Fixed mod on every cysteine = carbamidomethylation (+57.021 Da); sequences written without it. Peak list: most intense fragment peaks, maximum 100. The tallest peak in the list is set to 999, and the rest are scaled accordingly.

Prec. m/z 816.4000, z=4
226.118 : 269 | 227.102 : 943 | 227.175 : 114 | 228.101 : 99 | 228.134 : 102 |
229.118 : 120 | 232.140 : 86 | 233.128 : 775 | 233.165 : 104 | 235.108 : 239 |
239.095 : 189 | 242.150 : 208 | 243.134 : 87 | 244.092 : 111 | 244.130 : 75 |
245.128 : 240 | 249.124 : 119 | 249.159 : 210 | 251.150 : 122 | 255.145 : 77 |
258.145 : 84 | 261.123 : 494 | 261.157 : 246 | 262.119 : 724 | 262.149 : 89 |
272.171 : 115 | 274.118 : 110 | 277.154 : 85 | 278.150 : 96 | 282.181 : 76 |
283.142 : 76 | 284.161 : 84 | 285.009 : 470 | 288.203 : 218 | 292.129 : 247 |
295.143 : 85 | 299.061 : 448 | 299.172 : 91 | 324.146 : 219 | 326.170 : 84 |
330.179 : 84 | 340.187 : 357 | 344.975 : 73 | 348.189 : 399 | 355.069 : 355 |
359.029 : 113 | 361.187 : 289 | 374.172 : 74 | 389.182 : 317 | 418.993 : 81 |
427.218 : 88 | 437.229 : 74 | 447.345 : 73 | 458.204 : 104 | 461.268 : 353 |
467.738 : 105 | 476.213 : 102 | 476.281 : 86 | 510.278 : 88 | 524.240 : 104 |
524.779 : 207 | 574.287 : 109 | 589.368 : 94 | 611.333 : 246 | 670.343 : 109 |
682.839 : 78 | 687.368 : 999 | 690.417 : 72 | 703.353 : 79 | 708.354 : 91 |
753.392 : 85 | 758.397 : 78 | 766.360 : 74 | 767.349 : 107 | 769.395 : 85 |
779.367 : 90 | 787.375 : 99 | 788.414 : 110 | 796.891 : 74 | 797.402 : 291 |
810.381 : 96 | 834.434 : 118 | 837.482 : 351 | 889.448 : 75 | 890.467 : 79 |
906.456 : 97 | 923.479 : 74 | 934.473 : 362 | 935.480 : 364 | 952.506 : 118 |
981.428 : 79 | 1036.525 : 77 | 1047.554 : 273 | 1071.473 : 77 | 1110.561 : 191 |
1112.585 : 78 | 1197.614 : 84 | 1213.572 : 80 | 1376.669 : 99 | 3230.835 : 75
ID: FNVLHWHIVDDQ[Deamidated]SFPYQSITFPELSNK (65%) / FNVLHWHIVDDQSFPYQ[Deamidated]SITFPELSNK (25%) / FNVLHWHIVDDQSFPYQSITFPELSNK as its M+1 isotope (5%)
Source protein: Beta-hexosaminidase subunit beta (HEXB, P07686); Position in protein: 231-257; Neutral mass: 3261.571 Da
Ions assigned (top candidate): 261.157 y2, 348.189 y3, 461.268 y4, 687.368 y6, 834.434 y7, 935.480 y8, 524.779 y9^2+, 262.119 b2, 361.187 b3, 611.333 b5, 797.402 b6, 934.473 b7, 467.738 b7^2+, 1047.554 b8, 1376.669 b11, 796.891 b13^2+, 810.381 b20^3+, 244.130 y2-17, 330.179 y3-18, 670.343 y6-17, 753.392 y13-18^2+, 340.187 int(PEL), 374.172 int(FPE), 389.182 int(PYQ), 427.218 int(PELS), 437.229 int(LHW), 476.213 int(PYQS), 574.287 int(LHWH)

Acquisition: The sample was taken from Homo sapiens. The protease here was trypsin. The data were collected using HCD fragmentation.